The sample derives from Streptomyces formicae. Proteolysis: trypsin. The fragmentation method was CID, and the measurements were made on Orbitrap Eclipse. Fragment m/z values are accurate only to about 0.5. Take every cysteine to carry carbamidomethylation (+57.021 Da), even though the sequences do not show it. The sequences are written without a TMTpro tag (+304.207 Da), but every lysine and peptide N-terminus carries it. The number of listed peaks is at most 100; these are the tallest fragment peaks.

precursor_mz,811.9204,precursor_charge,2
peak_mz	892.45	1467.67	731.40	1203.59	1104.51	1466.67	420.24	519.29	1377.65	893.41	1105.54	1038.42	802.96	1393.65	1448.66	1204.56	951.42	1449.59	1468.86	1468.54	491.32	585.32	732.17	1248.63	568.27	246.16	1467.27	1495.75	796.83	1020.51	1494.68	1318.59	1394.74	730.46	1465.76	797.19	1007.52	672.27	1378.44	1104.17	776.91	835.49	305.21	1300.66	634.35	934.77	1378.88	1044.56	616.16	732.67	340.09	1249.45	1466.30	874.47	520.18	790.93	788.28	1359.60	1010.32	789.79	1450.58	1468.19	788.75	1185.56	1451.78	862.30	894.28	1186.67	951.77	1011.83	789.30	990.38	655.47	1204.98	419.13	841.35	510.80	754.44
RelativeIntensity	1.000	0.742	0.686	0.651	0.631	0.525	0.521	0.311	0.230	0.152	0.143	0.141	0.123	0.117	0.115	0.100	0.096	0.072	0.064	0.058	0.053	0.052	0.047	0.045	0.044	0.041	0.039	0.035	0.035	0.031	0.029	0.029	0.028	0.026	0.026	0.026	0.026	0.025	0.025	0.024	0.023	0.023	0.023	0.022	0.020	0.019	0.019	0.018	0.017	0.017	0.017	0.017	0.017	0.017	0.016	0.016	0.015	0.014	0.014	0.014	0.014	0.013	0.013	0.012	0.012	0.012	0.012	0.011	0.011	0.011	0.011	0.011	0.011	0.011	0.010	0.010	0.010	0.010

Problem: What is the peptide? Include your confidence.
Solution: DVPDGYSPLEAR
P(correct): 99%

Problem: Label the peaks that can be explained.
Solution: y8 = 892.45, b4 = 731.40, y11 = 1203.59, y10 = 1104.51, b1 = 420.24, b2 = 519.29, b10 = 1377.65, y8 iso1 = 893.41, y10 iso1 = 1105.54, b7 = 1038.42, precursor-18^2+ = 802.96, b11 = 1448.66, y11 iso1 = 1204.56, b6 = 951.42, b11 iso1 = 1449.59, a2 = 491.32, y5 = 585.32, b9 = 1248.63, y5-17 = 568.27, y2 = 246.16, b7-18 = 1020.51, y9 = 1007.52, y6 = 672.27, y7 = 835.49, b9 iso1 = 1249.45, b2 iso1 = 520.18

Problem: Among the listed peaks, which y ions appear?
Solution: y2, y5, y6, y7, y8, y9, y10 and y11.

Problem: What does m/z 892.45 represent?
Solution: m/z 892.45: y8, the last 8 residues (GYSPLEAR), charge 1+.